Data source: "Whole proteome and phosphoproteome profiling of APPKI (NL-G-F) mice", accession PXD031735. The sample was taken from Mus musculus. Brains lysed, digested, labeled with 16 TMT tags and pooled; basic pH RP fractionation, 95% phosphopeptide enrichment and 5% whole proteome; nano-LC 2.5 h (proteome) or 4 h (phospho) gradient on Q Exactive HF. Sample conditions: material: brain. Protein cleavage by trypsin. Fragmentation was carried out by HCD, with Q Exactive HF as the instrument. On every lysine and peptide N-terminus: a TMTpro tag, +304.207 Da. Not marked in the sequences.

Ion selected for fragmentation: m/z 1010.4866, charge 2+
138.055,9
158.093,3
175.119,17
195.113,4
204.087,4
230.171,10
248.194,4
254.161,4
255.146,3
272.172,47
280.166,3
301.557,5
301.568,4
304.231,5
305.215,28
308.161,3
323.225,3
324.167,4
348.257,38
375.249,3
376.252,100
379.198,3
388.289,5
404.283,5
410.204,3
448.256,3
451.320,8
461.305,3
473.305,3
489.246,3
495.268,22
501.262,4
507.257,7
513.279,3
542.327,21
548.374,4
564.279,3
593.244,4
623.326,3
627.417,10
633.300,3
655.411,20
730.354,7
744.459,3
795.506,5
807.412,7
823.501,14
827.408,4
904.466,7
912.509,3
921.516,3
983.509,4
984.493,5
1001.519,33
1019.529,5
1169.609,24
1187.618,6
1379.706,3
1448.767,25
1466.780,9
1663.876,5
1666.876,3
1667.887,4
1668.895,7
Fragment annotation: 158.093: y1-NH3, 175.119: y1, 195.113: internal PP, 254.161: y2-H2O, 255.146: y2-NH3, 272.172: y2, 305.215: cleaved tag, 348.257: a1, 376.252: b1, 379.198: internal PPPS, 410.204: internal PPSGA, 473.305: b2, 495.268: y5-H3PO4, 501.262: y11-H3PO4++, 507.257: internal PPPSGA, 542.327: b3-H3PO4, 593.244: y5, 623.326: y7-H3PO4, 655.411: b4-H3PO4, 807.412: y9-H3PO4, 823.501: b6-H3PO4, 904.466: y10-H3PO4, 1001.519: y11-H3PO4, 1169.609: y13-H3PO4
Call: APS(ph)LPAPPPSGAPGS(ph)PR (prob. 99%)
Monoisotopic mass: 2018.9552 Da; Mass error: +1.7 ppm; Explained intensity: 67%; Bonds covered: 5 of 16; Protein: Ankyrin repeat domain 34A (Ankrd34a, B2RW11); Position in protein: 446-462; Protein's organism: Mus musculus